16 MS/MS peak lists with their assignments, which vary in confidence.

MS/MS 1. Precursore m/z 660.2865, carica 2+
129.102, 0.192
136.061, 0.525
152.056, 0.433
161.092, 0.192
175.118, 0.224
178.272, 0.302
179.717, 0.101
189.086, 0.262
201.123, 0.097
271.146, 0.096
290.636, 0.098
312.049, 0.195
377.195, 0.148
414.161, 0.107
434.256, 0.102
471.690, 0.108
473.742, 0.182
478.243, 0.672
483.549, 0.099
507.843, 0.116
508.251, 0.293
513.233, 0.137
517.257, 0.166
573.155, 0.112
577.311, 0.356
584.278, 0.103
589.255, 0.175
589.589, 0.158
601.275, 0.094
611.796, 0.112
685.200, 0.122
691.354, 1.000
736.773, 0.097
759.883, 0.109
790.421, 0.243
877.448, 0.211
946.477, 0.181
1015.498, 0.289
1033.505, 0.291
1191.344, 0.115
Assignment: TSSS(+79.97)SVNVTAMR
Chance of being right: 90%
Modifications: phosphorylation on S4
Monoisotopic mass: 1318.5588 Da
Backbone bonds with an ion: 8 of 11
Peak assignments:
161.092,a2
175.118,y1
189.086,b2
201.123,internal VT
377.195,y3
473.742,y9-H3PO4++
478.243,y4
517.257,y10-H3PO4++
577.311,y5
691.354,y6
790.421,y7
877.448,y8
946.477,y9-H3PO4
1033.505,y10-H3PO4

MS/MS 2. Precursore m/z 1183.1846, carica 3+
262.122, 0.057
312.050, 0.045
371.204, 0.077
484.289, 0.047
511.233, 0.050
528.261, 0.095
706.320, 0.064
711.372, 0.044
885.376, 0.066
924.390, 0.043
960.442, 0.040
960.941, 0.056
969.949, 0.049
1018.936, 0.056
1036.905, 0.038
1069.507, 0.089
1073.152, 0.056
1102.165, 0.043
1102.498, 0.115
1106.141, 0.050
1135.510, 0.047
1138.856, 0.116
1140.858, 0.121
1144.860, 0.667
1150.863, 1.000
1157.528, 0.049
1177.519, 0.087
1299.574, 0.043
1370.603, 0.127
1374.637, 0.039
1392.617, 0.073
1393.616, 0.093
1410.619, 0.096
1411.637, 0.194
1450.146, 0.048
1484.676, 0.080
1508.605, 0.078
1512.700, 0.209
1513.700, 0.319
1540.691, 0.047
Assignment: no confident match

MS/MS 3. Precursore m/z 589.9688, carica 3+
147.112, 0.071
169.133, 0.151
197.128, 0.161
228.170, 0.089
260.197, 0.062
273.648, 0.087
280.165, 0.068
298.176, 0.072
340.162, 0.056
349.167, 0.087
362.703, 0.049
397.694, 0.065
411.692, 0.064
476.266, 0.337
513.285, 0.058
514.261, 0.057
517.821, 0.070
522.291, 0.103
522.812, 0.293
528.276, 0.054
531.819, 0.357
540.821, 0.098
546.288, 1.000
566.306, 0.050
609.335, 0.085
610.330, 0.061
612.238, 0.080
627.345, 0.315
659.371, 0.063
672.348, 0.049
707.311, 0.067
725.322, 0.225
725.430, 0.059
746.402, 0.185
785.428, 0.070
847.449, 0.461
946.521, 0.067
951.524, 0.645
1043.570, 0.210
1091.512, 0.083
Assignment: TKS(+79.97)NTIPVTSIPSTNK
Chance of being right: 55%
Also possible: T(+79.97)KSNTIPVTSIPSTNK, probability 40%
Peak assignments (first sequence):
147.112,y1
169.133,internal PV-CO
197.128,internal PV
273.648,y5++
280.165,internal PVT-H2O
298.176,internal PVT
362.703,b7-H3PO4++
411.692,b7++
513.285,y10-H2O++
514.261,b5-H3PO4
522.291,y10++
528.276,y5-H2O
546.288,y5
612.238,b5
627.345,b6-H3PO4
659.371,y6
707.311,b6-H2O
725.322,b6
746.402,y7
847.449,y8
946.521,y9
1043.570,y10
1091.512,b10-H2O

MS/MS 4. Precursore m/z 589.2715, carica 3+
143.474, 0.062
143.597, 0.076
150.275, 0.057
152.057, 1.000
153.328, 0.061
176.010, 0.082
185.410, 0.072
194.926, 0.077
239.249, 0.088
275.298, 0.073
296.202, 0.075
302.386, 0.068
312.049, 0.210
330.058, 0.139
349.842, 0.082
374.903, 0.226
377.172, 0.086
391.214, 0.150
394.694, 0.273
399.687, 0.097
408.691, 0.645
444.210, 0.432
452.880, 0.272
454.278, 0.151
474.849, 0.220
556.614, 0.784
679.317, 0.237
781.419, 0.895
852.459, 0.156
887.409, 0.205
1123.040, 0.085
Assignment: no confident match

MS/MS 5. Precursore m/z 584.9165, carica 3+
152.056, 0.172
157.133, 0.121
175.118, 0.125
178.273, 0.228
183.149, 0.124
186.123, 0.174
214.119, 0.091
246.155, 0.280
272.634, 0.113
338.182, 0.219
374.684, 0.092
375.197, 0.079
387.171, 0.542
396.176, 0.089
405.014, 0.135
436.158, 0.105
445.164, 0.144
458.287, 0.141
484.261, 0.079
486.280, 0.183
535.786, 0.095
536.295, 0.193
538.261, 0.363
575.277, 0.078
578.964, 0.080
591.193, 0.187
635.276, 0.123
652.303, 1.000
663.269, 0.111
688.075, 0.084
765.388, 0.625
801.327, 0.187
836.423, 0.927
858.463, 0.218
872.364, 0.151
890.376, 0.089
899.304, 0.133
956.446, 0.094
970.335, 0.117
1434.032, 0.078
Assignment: ESS(+79.97)RS(+79.97)PIALNYEAR
Chance of being right: 45%
Also possible: ES(+79.97)SRS(+79.97)PIALNYEAR, probability 40%; ES(+79.97)S(+79.97)RSPIALNYEAR, probability 10%
Peak assignments (first sequence):
175.118,y1
246.155,y2
374.684,y6-NH3++
375.197,y3
538.261,y4
635.276,y5-NH3
652.303,y5
765.388,y6
836.423,y7
890.376,b8-H3PO4
899.304,b7-H2O
970.335,b8-H2O

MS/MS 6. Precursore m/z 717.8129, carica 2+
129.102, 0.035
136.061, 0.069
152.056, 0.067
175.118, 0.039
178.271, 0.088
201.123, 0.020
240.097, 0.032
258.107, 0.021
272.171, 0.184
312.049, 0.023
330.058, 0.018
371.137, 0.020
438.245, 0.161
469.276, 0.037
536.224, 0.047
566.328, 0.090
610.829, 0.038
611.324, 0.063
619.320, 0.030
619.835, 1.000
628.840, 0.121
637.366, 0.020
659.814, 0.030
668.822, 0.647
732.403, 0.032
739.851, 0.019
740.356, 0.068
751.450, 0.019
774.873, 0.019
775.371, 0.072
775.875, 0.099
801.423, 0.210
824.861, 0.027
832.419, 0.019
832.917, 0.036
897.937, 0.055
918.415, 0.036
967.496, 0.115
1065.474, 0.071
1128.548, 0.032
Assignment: RSEVFLS(+79.97)PS(+79.97)PR
Chance of being right: 99%
Modifications: phosphorylation on S7 and phosphorylation on S9
Monoisotopic mass: 1433.6105 Da
Backbone bonds with an ion: 5 of 10
Peak assignments:
175.118,y1
272.171,y2
438.245,y4-H3PO4
536.224,y4
619.320,b5
668.822,parent-H3PO4++
732.403,b6
801.423,b7-H3PO4
1065.474,b9-H3PO4

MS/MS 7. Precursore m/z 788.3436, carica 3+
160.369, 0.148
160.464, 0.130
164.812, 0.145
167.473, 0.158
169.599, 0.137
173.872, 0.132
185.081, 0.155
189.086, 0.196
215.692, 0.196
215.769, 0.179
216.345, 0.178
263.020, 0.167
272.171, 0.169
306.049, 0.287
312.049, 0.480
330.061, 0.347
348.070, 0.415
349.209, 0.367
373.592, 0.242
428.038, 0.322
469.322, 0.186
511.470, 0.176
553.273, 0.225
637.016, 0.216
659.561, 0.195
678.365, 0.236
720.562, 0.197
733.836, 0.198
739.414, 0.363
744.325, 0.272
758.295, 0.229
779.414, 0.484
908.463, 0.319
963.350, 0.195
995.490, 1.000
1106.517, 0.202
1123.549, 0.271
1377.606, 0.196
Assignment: unknown

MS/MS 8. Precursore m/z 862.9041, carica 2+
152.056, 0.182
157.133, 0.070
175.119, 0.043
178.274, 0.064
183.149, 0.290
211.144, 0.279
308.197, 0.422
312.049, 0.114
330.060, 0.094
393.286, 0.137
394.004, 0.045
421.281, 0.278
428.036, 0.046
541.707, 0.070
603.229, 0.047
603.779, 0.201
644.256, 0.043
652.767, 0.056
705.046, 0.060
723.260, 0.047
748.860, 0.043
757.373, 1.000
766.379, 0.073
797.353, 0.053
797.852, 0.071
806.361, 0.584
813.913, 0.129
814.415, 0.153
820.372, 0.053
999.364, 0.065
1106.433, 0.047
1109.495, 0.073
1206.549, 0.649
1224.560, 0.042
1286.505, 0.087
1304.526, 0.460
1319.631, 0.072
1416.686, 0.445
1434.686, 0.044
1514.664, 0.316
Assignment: LPPLPTTSNSNFNS(+79.97)R
Chance of being right: 85%
Also possible: LPPLPTTSNS(+79.97)NFNSR, probability 10%
Modifications: phosphorylation on S14
Monoisotopic mass: 1723.7931 Da
Backbone bonds with an ion: 7 of 14
Peak assignments (first sequence):
175.119,y1
183.149,a2
211.144,b2
308.197,b3
393.286,a4
421.281,b4
603.229,y4
603.779,y11-H3PO4++
644.256,y11-NH3++
652.767,y11++
757.373,y14-H3PO4++
797.353,y14-H2O++
797.852,y14-NH3++
806.361,y14++
813.913,parent-H3PO4++
814.415,parent-H3PO4++ isotope
820.372,y7-H3PO4
1106.433,y9
1109.495,y10-H3PO4
1206.549,y11-H3PO4
1286.505,y11-H2O
1304.526,y11
1319.631,y12-H3PO4
1416.686,y13-H3PO4
1514.664,y13

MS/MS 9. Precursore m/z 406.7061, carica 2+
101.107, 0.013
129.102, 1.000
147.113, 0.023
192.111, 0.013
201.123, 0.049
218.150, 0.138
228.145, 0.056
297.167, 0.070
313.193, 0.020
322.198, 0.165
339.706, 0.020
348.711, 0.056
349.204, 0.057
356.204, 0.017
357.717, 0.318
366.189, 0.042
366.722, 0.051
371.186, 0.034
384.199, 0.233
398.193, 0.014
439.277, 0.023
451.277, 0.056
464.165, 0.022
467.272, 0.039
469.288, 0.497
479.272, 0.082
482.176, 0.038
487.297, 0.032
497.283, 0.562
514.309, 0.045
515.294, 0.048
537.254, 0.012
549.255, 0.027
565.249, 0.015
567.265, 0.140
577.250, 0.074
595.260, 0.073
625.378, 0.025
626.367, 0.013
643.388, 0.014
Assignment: RAS(+79.97)SLKA
Chance of being right: 90%
Also possible: RASS(+79.97)LKA, probability 10%
Modifications: phosphorylation on S3
Monoisotopic mass: 811.3953 Da
Backbone bonds with an ion: 3 of 6
Peak assignments (first sequence):
101.107,immonium K
201.123,y2-NH3
218.150,y2
228.145,b2
297.167,b3-H3PO4
313.193,b6-H3PO4++
357.717,parent-H3PO4++
384.199,b4-H3PO4
398.193,parent-NH3++
464.165,b4-H2O
482.176,b4
487.297,y5-H3PO4
497.283,b5-H3PO4
567.265,y5-H2O
577.250,b5-H2O
595.260,b5
625.378,b6-H3PO4

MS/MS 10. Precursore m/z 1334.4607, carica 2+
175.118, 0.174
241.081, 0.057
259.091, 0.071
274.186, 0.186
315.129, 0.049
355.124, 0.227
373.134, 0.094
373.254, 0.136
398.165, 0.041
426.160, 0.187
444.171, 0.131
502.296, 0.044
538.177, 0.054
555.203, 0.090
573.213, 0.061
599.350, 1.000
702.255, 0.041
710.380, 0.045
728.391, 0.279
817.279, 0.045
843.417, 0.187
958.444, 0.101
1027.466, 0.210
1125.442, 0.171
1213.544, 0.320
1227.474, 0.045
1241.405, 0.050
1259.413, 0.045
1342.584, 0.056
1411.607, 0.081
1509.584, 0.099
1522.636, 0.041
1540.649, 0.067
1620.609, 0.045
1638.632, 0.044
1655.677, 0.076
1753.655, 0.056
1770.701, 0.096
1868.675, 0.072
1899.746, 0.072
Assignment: EENAEEDDES(+79.97)EWS(+79.97)DDEPEVVR
Chance of being right: 99%
Modifications: phosphorylation on S10 and phosphorylation on S13
Monoisotopic mass: 2666.9059 Da
Backbone bonds with an ion: 15 of 20
Peak assignments:
175.118,y1
241.081,b2-H2O
259.091,b2
274.186,y2
315.129,internal ENA
355.124,b3-H2O
373.134,b3
373.254,y3
426.160,b4-H2O
444.171,b4
502.296,y4
555.203,b5-H2O
573.213,b5
599.350,y5
702.255,b6
710.380,y6-H2O
728.391,y6
817.279,b7
843.417,y7
958.444,y8
1027.466,y9-H3PO4
1125.442,y9
1213.544,y10-H3PO4
1259.413,b11-H3PO4
1342.584,y11-H3PO4
1509.584,y12-H3PO4
1638.632,y13-H3PO4
1753.655,y14-H3PO4
1868.675,y15-H3PO4

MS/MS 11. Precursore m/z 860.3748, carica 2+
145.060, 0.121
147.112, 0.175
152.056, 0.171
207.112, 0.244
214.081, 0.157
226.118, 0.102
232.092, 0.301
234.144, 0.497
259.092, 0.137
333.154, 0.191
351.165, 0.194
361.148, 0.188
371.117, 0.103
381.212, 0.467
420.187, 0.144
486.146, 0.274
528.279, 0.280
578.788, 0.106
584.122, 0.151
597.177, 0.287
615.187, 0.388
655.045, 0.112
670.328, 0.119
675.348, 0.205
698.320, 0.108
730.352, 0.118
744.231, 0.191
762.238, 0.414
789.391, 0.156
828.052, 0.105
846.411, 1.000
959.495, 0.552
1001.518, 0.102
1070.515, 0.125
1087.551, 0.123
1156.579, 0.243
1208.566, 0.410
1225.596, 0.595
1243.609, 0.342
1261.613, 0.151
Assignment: SGSFSS(+79.97)QLGNFFFSK
Chance of being right: 85%
Also possible: SGSFS(+79.97)SQLGNFFFSK, probability 5%; SGS(+79.97)FSSQLGNFFFSK, probability 5%
Modifications: phosphorylation on S6
Monoisotopic mass: 1718.7342 Da
Backbone bonds with an ion: 11 of 14
Peak assignments (first sequence):
145.060,b2
147.112,y1
214.081,b3-H2O
232.092,b3
234.144,y2
361.148,b4-H2O
381.212,y3
528.279,y4
578.788,y10-H3PO4++
675.348,y5
789.391,y6
846.411,y7
959.495,y8
1087.551,y9
1156.579,y10-H3PO4
1243.609,y11-H3PO4

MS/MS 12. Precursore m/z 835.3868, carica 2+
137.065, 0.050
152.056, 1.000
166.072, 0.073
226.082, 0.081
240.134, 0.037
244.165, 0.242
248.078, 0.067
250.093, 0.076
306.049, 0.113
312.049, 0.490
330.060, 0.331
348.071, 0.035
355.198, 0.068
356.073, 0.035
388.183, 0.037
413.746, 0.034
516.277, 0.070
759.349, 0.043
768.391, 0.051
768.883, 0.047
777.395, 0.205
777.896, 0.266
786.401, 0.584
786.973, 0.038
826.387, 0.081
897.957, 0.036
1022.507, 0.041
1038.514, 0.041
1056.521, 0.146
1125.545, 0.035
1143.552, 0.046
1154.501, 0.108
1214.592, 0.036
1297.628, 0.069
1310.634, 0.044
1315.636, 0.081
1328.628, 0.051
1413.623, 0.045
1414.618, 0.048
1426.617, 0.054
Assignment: unidentified

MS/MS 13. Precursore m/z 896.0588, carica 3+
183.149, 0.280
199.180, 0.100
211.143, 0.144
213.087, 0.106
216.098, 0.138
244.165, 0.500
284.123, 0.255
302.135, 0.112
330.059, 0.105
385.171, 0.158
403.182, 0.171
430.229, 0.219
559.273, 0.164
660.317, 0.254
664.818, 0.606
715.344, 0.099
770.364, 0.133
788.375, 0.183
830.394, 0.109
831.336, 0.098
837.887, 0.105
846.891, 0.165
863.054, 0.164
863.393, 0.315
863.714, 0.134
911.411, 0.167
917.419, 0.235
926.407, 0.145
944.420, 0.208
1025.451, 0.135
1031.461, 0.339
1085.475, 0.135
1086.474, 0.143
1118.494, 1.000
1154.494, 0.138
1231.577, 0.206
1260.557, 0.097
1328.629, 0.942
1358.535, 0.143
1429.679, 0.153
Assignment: DSVTETES(+79.97)ISQTPISNEQTEGEPK
Chance of being right: 65%
Also possible: DSVTET(+79.97)ESISQTPISNEQTEGEPK, probability 15%; DSVTETESIS(+79.97)QTPISNEQTEGEPK, probability 10%
Peak assignments (first sequence):
183.149,internal PI-CO
211.143,internal PI
216.098,internal SQ
244.165,y2
284.123,b3-H2O
302.135,b3
385.171,b4-H2O
403.182,b4
430.229,y4
559.273,y5
660.317,y6
664.818,y12++
715.344,y13++
770.364,y7-H2O
788.375,y7
831.336,b8-H3PO4
863.393,parent-H3PO4+++
863.714,parent-H3PO4+++ isotope
917.419,y8
944.420,b9-H3PO4
1031.461,y9
1118.494,y10
1231.577,y11
1260.557,b12-H3PO4
1328.629,y12
1358.535,b12
1429.679,y13

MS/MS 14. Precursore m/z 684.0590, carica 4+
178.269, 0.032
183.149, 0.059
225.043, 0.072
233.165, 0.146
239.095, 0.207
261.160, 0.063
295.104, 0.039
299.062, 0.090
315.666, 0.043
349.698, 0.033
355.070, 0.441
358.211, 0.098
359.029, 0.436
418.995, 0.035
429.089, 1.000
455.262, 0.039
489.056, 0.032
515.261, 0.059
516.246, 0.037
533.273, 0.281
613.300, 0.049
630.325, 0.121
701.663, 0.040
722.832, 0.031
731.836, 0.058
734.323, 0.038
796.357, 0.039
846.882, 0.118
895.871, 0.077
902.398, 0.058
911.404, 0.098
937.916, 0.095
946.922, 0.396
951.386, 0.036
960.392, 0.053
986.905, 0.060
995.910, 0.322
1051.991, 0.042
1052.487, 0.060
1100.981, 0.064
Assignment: no peptide assigned

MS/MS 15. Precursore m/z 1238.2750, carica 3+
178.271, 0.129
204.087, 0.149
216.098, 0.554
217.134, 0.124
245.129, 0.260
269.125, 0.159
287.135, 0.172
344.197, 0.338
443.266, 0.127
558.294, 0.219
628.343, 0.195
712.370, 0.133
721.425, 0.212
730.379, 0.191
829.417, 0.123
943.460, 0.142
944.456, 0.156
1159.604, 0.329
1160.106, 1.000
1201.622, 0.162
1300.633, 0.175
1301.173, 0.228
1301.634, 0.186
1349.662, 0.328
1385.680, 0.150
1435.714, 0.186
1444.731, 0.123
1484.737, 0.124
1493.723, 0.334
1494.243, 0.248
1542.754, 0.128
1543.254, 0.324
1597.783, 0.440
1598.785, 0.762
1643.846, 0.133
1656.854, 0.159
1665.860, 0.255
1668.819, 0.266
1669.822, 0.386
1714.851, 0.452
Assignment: no confident match

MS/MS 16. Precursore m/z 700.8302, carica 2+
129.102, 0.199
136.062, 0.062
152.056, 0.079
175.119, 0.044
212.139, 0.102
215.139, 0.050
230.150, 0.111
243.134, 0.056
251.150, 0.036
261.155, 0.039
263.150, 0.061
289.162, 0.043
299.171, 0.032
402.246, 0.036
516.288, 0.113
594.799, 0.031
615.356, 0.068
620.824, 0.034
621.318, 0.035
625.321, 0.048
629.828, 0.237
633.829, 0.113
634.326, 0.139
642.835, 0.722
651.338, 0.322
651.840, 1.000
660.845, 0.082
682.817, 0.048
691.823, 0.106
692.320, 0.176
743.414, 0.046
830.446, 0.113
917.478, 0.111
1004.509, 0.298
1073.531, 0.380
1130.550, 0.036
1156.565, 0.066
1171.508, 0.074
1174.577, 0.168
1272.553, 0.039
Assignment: KTS(+79.97)SSSQVNLNR
Chance of being right: 90%
Also possible: KTSS(+79.97)SSQVNLNR, probability 5%
Modifications: phosphorylation on S3
Monoisotopic mass: 1399.6457 Da
Backbone bonds with an ion: 11 of 11
Peak assignments (first sequence):
175.119,y1
212.139,b2-H2O
230.150,b2
289.162,y2
299.171,b3-H3PO4
402.246,y3
516.288,y4
615.356,y5
651.840,parent-H3PO4++
691.823,parent-H2O++
692.320,parent-NH3++
743.414,y6
830.446,y7
917.478,y8
1004.509,y9
1073.531,y10-H3PO4
1171.508,y10
1174.577,y11-H3PO4
1272.553,y11

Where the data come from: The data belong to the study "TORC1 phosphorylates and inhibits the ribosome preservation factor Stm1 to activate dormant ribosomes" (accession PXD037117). The study covers Saccharomyces cerevisiae and Homo sapiens. Note that the instrument was Orbitrap Fusion Lumos.